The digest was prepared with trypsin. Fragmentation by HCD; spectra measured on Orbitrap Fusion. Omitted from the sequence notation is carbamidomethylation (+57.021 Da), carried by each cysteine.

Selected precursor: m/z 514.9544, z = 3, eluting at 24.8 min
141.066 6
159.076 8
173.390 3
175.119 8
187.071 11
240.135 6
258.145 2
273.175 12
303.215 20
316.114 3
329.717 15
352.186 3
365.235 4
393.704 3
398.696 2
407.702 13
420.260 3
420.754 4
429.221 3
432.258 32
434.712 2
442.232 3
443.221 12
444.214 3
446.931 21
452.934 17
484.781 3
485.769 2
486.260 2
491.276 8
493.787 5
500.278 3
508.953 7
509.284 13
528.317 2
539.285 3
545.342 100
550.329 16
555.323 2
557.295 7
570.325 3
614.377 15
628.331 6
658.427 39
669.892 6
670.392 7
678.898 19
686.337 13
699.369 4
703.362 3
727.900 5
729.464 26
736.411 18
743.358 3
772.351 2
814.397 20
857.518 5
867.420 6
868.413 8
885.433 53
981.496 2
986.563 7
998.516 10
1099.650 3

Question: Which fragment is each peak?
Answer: {"a2": 159.08, "y1": 175.12, "b2": 187.07, "int. EK-H2O": 240.14, "int. EK": 258.15, "y4 2+": 273.18, "y2": 303.22, "b3": 316.11, "y5 2+": 329.72, "y6 2+": 365.24, "b7-H2O 2+": 398.70, "b7 2+": 407.70, "y7-H2O 2+": 420.26, "y7-NH3 2+": 420.75, "y3": 432.26, "int. IEQA": 442.23, "b8 2+": 443.22, "b4": 444.21, "y11 3+": 452.93, "y8-H2O 2+": 484.78, "int. DEKI": 486.26, "y12 3+": 491.28, "y8 2+": 493.79, "prec-H2O 3+": 508.95, "prec-NH3 3+": 509.28, "y4-NH3": 528.32, "b5-H2O": 539.29, "y4": 545.34, "y9 2+": 550.33, "b5": 557.30, "y10 2+": 614.38, "y5": 658.43, "y11-H2O 2+": 669.89, "y11-H2O 2+ 13C": 670.39, "y11 2+": 678.90, "b6": 686.34, "y12-NH3 2+": 727.90, "y6": 729.46, "y12 2+": 736.41, "b7": 814.40, "y7": 857.52, "b8-H2O": 867.42, "b8-NH3": 868.41, "b8": 885.43, "b9-NH3": 981.50, "y8": 986.56, "b9": 998.52, "y9": 1099.65}

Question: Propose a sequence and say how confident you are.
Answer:
1) ADEKIEQAIIEKR	almost certain, 99%